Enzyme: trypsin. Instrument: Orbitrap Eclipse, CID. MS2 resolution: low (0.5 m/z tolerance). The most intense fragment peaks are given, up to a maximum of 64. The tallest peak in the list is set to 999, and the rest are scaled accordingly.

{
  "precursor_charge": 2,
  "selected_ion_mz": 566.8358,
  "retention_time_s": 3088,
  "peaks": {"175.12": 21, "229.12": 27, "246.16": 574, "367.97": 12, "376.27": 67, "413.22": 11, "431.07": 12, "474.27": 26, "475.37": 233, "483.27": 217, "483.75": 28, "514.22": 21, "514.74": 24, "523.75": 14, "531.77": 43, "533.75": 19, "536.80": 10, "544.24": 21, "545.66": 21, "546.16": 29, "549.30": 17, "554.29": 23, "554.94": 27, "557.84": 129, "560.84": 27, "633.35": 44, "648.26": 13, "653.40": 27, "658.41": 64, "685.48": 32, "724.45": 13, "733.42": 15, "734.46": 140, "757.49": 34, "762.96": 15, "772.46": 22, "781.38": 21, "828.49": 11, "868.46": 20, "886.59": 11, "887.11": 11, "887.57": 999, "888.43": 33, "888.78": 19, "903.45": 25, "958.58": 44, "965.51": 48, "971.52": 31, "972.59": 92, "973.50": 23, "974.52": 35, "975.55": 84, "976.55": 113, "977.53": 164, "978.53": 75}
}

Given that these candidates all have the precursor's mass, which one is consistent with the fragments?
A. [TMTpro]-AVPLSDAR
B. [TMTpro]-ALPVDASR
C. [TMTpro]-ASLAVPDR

Option A. Matching the b and y ions to the spectrum gives 11 for A, 5 for B and 4 for C.

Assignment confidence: confident
Assigned peaks: 175.12 y1, 229.12 y2-NH3, 246.16 y2, 376.27 b1, 475.37 b2, 554.29 b3-H2O, 557.84 precursor-H2O++, 658.41 y6, 685.48 b4, 757.49 y7, 772.46 b5, 887.57 b6, 888.43 b6 M+1, 958.58 b7